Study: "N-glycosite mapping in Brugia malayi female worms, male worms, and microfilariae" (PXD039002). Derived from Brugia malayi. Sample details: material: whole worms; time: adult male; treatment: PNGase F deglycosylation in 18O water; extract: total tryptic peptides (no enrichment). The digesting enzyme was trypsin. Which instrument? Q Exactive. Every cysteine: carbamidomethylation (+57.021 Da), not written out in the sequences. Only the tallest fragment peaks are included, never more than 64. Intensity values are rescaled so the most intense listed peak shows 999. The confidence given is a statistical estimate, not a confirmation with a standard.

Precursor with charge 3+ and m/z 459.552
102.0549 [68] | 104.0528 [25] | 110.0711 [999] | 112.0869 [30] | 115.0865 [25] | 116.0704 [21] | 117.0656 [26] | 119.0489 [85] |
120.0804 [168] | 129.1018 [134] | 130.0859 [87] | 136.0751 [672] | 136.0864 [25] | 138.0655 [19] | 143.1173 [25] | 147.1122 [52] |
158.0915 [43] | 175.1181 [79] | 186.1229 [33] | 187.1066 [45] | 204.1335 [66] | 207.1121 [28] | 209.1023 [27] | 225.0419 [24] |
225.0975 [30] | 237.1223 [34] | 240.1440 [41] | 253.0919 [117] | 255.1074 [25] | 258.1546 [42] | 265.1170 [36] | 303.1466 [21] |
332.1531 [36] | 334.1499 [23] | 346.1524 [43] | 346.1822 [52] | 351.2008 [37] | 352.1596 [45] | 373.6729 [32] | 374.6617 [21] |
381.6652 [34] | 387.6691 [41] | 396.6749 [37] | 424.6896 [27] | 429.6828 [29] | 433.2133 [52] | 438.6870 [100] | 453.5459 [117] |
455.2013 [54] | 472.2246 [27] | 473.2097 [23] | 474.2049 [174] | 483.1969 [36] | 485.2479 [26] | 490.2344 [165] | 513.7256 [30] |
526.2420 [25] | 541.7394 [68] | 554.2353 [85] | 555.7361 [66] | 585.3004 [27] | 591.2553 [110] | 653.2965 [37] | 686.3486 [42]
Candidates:
1) HDVMAHTYAFGK: 0.99
Mods: none
Monoisotopic mass: 1375.6343 Da
Matched intensity: 64%
Backbone bonds with an ion: 9 of 11
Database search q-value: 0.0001
Protein's organism: Brugia malayi
Measured neutral mass: 1375.634 Da
Peak identities:
y(1)+	147.1122
y(2)+	204.1335
y(3)+	351.2008
y(5)+	585.3004
y(6)+	686.3486
b(2)+	253.0919
b(3)+	352.1596
b(4)+	483.1969
b(5)+	554.2353
b(6)++	346.1524
b(7)++	396.6749
b(9)++	513.7256
y(1)-H2O+	129.1018
y(1)-NH3+	130.0859
y(2)-H2O+	186.1229
y(2)-NH3+	187.1066
b(3)-H2O+	334.1499
b(7)-H2O++	387.6691
a(2)+	225.0975
a(5)+	526.2420
prec-H2O+++	453.5459
int AH	209.1023
int TY-CO	237.1223
int TY	265.1170
int AHTY	473.2097
Imm-M	104.0528
Imm-H	110.0711
Imm-F	120.0804
Imm-Y	136.0751
Probable second peptide in the scan: HSDRHENAYAYGSGNR, 4+, precursor 459.21. Ions: y(1)+ 175.1181, y(3)+ 346.1822, y(4)+ 433.2133, y(5)+ 490.2344, y(6)+ 653.2965